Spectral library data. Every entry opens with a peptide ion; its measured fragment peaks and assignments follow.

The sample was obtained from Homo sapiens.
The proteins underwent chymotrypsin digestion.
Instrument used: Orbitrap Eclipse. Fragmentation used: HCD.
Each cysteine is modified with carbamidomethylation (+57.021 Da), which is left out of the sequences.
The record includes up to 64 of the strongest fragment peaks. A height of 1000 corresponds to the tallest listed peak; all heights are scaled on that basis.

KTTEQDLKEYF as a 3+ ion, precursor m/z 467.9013
120.080 (1000) "immonium F"
129.102 (795)
132.101 (55)
136.075 (787) "immonium Y"
143.118 (112)
156.076 (137)
157.133 (51)
165.054 (157)
166.086 (631) "y1+"
167.091 (53) "y1+ M+1"
171.113 (156)
181.565 (123)
182.081 (227)
183.148 (54)
185.166 (50)
188.070 (169)
195.112 (103)
205.097 (148)
212.139 (69) "b2-H2O+"
213.123 (68) "b2-NH3+"
215.138 (78)
226.155 (52)
230.149 (81) "b2+"
233.165 (124)
234.168 (150)
235.144 (449)
236.147 (487)
240.135 (104)
242.186 (69)
258.143 (75)
263.139 (117)
265.117 (49)
297.127 (139)
298.130 (208)
329.150 (47) "y2+"
369.164 (228)
369.263 (75)
371.230 (73) "LKE internal"
421.207 (46) "KEY internal"
440.335 (379)
446.239 (87)
457.166 (46)
460.241 (105) "b4+"
470.308 (119)
477.267 (152)
486.255 (74) "DLKE internal"
506.306 (56)
528.271 (49) "b9-H2O++"
537.281 (60) "b9++"
542.285 (78)
586.290 (143) "y4+"
587.286 (74)
588.300 (49) "b5+"
598.374 (49)
640.400 (166)
686.304 (69) "b6-NH3+"
699.377 (62) "y5+"
703.327 (219) "b6+"
816.410 (143) "b7+"
826.411 (48)
833.433 (104)
883.480 (60)
927.448 (48)
1093.541 (50)
Confidence: 99%

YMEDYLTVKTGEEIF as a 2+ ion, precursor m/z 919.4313
120.080 (66) "immonium F"
129.102 (130)
136.075 (306) "immonium Y"
155.081 (89)
166.085 (106) "y1+"
181.560 (152)
213.087 (61)
214.118 (624)
217.082 (54)
219.112 (410)
227.175 (60)
261.090 (70)
267.116 (575) "a2+"
279.098 (73)
279.169 (78) "y2+"
290.150 (67)
295.111 (230) "b2+"
295.166 (54)
316.113 (57) "GEE internal"
318.145 (116)
327.203 (1000)
329.214 (59)
339.202 (100)
341.219 (107)
348.120 (51)
367.162 (80)
376.117 (136) "MED internal"
395.266 (59)
396.271 (64)
408.140 (118) "EDY internal"
412.291 (69)
417.164 (93) "TGEE internal"
424.154 (65) "b3+"
440.288 (115)
441.289 (137)
449.240 (408)
459.250 (69)
461.208 (72)
462.210 (91)
475.224 (68)
502.234 (53)
530.234 (109)
539.182 (159) "b4+"
545.257 (200)
644.325 (62)
658.341 (178)
661.321 (174)
674.253 (58)
745.378 (90)
752.395 (62)
760.392 (111)
823.422 (228) "y7+"
851.466 (93)
858.460 (141)
922.499 (66) "y8+"
950.520 (50)
980.504 (107)
1023.534 (166) "y9+"
1079.568 (57)
1136.592 (102)
1137.625 (54)
1544.745 (66)
1559.691 (58) "b13+"
1560.709 (65)
Confidence: 99%

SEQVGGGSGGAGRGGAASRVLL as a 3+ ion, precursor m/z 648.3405
129.102 (34)
154.049 (18)
171.076 (13)
173.128 (23)
181.566 (44)
182.129 (22)
183.112 (36)
189.087 (86) "a2+"
200.139 (51) "QV-CO internal"
201.123 (20)
217.082 (117) "b2+"
223.155 (36)
226.118 (14)
228.135 (20) "QV internal"
234.108 (20)
243.109 (18) "GGAG internal"
245.186 (20) "y2+"
251.150 (46)
258.110 (15) "EQ internal"
327.130 (26) "b3-H2O+"
345.141 (187) "b3+"
427.236 (13)
444.209 (20) "b4+"
508.751 (36)
517.266 (39)
517.761 (39)
526.266 (19)
528.818 (17) "y11++"
560.308 (18)
564.788 (12)
565.295 (30)
568.809 (24)
570.309 (48)
570.754 (15) "b14-NH3++"
573.806 (16)
582.814 (19)
592.849 (15) "y13++"
619.806 (17)
621.355 (64) "y14++"
630.336 (14)
631.328 (18)
636.330 (12)
639.840 (17)
664.874 (37) "y15++"
665.371 (42) "y15++ M+1"
675.314 (15)
684.860 (17)
693.385 (88) "y16++"
693.874 (87)
709.821 (13)
721.895 (166) "y17++"
734.382 (14)
735.408 (17)
741.400 (27) "y18-H2O++"
741.895 (37) "y18-NH3++"
743.393 (27)
750.406 (1000) "y18++"
791.436 (15)
799.941 (336) "y19++"
843.502 (36) "y9+"
855.454 (55) "y20-NH3++"
863.972 (120) "y20++"
963.505 (14)
1045.562 (20)
Confidence: 99%